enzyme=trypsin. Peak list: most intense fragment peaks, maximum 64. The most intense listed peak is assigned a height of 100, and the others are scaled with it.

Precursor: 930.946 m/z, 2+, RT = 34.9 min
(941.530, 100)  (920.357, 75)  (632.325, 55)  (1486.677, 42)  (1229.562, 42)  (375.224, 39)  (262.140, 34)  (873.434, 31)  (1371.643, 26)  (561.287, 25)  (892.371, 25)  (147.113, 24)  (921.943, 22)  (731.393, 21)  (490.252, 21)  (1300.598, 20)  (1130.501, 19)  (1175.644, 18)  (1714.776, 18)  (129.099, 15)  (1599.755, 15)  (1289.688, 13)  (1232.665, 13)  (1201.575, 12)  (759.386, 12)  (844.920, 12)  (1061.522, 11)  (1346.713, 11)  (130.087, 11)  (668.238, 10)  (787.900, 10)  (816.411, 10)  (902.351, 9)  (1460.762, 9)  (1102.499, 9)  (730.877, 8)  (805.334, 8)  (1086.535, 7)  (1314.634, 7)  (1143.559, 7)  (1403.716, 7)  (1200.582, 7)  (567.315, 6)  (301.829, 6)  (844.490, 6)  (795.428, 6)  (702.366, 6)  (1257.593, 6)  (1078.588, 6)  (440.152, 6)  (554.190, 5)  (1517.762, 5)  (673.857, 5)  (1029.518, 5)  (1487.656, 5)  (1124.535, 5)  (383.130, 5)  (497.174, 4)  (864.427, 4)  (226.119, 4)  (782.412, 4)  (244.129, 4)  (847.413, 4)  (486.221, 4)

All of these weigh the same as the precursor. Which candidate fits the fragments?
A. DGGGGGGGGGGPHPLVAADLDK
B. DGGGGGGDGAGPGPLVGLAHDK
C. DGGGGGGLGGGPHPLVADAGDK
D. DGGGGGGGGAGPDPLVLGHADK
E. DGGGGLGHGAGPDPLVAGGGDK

A.

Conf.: confident, 99%
Annotated peaks: y1-NH3 130.087; y1 147.113; y2-H2O 244.129; y2 262.140; y3 375.224; b6-H2O 383.130; b7-H2O 440.152; y4 490.252; b8-H2O 497.174; b9-H2O 554.190; y5 561.287; PLVAAD internal 567.315; y6 632.325; b11-H2O 668.238; y14 2+ 673.857; y15 2+ 702.366; y16 2+ 730.877; y7 731.393; y17 2+ 759.386; y18 2+ 787.900; y19 2+ 816.411; y20 2+ 844.920; y21-H2O 2+ 864.427; y21 2+ 873.434; a13 892.371; b13-H2O 902.351; b13 920.357; precursor-H2O 2+ 921.943; y9 941.530; y10 1078.588; a15 1102.499; b15 1130.501; y11 1175.644; a16 1201.575; b16 1229.562; y12 1232.665; y13 1289.688; b17 1300.598; y14 1346.713; b18 1371.643; y15 1403.716; y16 1460.762; b19 1486.677; y17 1517.762; b20 1599.755; b21 1714.776